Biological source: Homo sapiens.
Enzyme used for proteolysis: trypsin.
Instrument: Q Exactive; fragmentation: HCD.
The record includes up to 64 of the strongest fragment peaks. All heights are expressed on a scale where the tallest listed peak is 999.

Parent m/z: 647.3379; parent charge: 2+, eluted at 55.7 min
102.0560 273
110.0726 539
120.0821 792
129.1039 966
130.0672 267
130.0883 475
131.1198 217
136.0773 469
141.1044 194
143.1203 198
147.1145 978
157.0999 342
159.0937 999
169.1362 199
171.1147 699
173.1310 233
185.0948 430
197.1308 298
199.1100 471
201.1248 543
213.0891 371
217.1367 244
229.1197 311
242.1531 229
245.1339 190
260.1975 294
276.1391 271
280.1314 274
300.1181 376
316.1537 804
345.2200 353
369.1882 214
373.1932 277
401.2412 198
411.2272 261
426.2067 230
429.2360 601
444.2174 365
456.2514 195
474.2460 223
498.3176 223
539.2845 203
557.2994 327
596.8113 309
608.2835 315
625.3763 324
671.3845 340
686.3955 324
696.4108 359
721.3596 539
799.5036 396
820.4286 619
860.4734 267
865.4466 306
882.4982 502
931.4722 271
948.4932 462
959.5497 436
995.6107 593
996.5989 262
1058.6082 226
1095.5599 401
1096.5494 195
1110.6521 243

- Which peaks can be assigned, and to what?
  y1	147.1145
y5	608.2835
y6	721.3596
y7	820.4286
y8	948.4932
y9	1095.5599
y10++	596.8113
b2	199.1100
b6	686.3955
b8	931.4722
y1-H2O	129.1039
y1-NH3	130.0883
y9-H2O++	539.2845
a2	171.1147
int. PFQ	373.1932
immonium E	102.0560
immonium F	120.0821

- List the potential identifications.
  TPFQVLMNSEK [99%]

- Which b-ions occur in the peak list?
  b2, b6 and b8.

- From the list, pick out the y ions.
  y1, y5, y6, y7, y8, y9 and y10.